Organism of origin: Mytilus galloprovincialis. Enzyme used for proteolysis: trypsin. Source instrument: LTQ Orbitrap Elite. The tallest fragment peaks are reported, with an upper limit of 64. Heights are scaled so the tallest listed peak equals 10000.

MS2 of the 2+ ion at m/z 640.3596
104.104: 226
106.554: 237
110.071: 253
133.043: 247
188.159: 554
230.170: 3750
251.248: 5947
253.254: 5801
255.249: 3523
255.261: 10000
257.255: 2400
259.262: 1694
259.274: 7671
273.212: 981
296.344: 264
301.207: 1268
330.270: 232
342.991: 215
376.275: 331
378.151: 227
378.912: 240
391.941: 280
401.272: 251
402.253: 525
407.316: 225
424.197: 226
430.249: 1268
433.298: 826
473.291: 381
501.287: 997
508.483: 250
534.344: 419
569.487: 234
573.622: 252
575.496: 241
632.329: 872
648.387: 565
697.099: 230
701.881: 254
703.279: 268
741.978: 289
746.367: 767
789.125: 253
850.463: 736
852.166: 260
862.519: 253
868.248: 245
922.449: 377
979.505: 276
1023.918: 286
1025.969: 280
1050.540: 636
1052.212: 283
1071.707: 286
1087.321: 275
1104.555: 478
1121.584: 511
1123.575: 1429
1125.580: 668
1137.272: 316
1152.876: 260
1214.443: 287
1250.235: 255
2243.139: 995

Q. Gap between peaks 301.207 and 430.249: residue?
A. The match is glutamate (E): gap 129.042, residue mass 129.043.

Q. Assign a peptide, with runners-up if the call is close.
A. (tmt)-AEAMNTGK(tmt)
How sure: very strong

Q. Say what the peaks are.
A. 230.170: tag ion | 273.212: a1 | 301.207: b1 | 376.275: y1 | 402.253: a2 | 430.249: b2 | 433.298: y2 | 473.291: a3 | 501.287: b3 | 534.344: y3 | 632.329: b4 | 648.387: y4 | 746.367: b5 | 850.463: y6 | 979.505: y7

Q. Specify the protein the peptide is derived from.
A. Carbonic anhydrase (CAII, A0A0N9FGL8), residues 57 to 64 (other genes whose proteins hold it: 1).

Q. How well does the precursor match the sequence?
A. Computed m/z 640.3577, giving +3.0 ppm error.

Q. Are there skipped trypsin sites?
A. No missed cleavages.

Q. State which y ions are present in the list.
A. y1, y2, y3, y4, y6 and y7.